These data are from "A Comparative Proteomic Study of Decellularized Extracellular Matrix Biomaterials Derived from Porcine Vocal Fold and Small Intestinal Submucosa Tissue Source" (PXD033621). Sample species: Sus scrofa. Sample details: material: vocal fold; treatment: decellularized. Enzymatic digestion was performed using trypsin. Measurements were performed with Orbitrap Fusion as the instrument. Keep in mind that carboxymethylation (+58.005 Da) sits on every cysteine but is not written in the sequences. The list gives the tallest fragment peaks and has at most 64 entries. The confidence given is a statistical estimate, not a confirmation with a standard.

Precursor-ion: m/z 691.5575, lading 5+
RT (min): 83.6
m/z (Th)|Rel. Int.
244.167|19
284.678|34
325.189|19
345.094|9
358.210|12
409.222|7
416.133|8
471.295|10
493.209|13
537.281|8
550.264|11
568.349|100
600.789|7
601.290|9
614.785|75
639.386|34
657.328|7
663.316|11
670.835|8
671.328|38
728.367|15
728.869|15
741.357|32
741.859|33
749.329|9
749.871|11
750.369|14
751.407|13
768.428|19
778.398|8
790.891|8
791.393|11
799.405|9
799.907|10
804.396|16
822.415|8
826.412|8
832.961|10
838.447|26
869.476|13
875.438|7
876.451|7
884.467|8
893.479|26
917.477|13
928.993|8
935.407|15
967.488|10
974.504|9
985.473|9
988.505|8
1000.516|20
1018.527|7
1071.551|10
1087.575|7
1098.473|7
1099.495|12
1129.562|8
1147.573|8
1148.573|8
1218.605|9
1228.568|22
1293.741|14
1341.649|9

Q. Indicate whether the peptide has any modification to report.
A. Yes, it carries citrullination on R11.

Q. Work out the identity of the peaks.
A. y2 244.167 | y3 358.210 | y4 471.295 | y5 568.349 | y5^2 284.678 | y6 639.386 | y7 768.428 | y8 869.476 | y12 1293.741 | y16^2 893.479 | y17^2 928.993 | b6 822.415 | b7 985.473 | b8^2 550.264 | b9 1228.568 | b9^2 614.785 | b10 1341.649 | b10^2 671.328 | b11^2 749.871 | b12^2 799.405 | b18^2 1129.562 | y7-NH3 751.407 | y16-H2O^2 884.467 | b5-H2O 657.328 | b6-H2O 804.396 | b11-NH3^2 741.357 | b12-NH3^2 790.891 | b13-NH3^2 826.412 | int PLN 325.189 | int PEEH 493.209 | b11-NH3^2+i 741.859 | b11^2+i 750.369 | b12-NH3^2+i 791.393 | b12^2+i 799.907

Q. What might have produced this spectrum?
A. IWHHTFYNELR(cit)VAPEEHPTLLTEAPLNPK [90%]

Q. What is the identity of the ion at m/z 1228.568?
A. m/z 1228.568 corresponds to b9, i.e. the first 9 residues (IWHHTFYNE), charge 1+.